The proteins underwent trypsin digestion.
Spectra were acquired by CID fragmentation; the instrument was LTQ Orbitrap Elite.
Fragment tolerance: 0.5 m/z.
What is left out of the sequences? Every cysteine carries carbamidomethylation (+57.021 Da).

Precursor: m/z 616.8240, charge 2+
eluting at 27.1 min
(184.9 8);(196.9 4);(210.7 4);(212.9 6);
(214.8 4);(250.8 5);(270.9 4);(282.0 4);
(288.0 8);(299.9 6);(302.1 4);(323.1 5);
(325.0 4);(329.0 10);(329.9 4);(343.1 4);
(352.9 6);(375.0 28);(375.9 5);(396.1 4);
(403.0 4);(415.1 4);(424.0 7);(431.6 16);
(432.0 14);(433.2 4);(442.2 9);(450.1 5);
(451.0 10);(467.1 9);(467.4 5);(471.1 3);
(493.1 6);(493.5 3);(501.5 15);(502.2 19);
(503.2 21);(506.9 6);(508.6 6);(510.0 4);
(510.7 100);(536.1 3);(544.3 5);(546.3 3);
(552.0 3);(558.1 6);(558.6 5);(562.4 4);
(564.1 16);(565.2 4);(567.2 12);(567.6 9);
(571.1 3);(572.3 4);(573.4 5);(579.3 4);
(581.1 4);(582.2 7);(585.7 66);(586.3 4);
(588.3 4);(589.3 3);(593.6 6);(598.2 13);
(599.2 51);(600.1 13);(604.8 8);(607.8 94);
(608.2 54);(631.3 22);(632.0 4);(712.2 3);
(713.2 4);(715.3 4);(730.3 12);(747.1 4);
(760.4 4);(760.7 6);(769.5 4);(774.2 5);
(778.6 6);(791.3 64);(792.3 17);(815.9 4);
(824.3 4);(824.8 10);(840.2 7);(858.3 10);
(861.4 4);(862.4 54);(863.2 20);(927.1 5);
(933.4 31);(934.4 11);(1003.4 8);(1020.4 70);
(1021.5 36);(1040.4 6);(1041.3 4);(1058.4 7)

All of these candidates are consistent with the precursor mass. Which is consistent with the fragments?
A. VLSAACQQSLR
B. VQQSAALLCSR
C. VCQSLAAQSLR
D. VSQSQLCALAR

Option A, VLSAACQQSLR. Matched b and y ions stand at 19 for A, 6 for B, 9 for C and 2 for D.

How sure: firm, 99%
Fragment matches:
343.1 a_4+
375.0 y_3+
375.9 y_3+ isotope
431.6 y_7++
442.2 b_5+
467.1 y_8++
503.2 y_4+
510.7 y_9++
567.2 y_10++
607.8 parent-H2O++
631.3 y_5+
712.2 b_7-H2O+
730.3 b_7+
791.3 y_6+
792.3 y_6+ isotope
858.3 b_8+
862.4 y_7+
863.2 y_7+ isotope
933.4 y_8+
934.4 y_8+ isotope
1003.4 y_9-NH3+
1020.4 y_9+
1021.5 y_9+ isotope
1040.4 b_10-H2O+
1041.3 b_10-H2O+ isotope
1058.4 b_10+